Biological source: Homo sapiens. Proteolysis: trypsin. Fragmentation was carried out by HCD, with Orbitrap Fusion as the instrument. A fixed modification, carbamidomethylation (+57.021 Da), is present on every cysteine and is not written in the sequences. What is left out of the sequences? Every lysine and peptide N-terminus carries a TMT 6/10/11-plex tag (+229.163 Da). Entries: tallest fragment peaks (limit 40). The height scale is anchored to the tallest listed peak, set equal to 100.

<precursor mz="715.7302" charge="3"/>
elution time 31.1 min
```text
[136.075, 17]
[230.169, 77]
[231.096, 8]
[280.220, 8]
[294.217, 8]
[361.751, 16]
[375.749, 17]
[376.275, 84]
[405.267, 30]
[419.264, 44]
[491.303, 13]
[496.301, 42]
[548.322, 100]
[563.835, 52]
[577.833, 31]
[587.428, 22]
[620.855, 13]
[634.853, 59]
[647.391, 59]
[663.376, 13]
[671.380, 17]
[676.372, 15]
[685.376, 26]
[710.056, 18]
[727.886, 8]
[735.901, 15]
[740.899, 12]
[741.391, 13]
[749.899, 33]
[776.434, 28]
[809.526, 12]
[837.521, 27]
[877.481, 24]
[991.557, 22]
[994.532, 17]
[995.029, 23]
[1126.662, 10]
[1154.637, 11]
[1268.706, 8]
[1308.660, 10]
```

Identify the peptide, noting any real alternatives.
{"KYSPGYNTEVGDK": "99%"}

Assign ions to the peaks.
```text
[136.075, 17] imm. Y
[230.169, 77] whole tag
[231.096, 8] internal-TE
[280.220, 8] n/a
[294.217, 8] b(1)(2+)
[361.751, 16] n/a
[375.749, 17] b(2)(2+)
[376.275, 84] y(1)
[405.267, 30] n/a
[419.264, 44] b(3)(2+)
[491.303, 13] y(2)
[496.301, 42] b(5)(2+)
[548.322, 100] y(3)
[563.835, 52] n/a
[577.833, 31] b(6)(2+)
[587.428, 22] b(1)
[620.855, 13] n/a
[634.853, 59] b(7)(2+)
[647.391, 59] y(4)
[663.376, 13] n/a
[671.380, 17] n/a
[676.372, 15] b(8)-H2O(2+)
[685.376, 26] b(8)(2+)
[710.056, 18] precursor-NH3(3+)
[727.886, 8] n/a
[735.901, 15] n/a
[740.899, 12] b(9)-H2O(2+)
[741.391, 13] b(9)-NH3(2+)
[749.899, 33] b(9)(2+)
[776.434, 28] y(5)
[809.526, 12] a(3)
[837.521, 27] b(3)
[877.481, 24] y(6)
[991.557, 22] n/a
[994.532, 17] n/a
[995.029, 23] n/a
[1126.662, 10] n/a
[1154.637, 11] n/a
[1268.706, 8] b(7)
[1308.660, 10] y(10)
```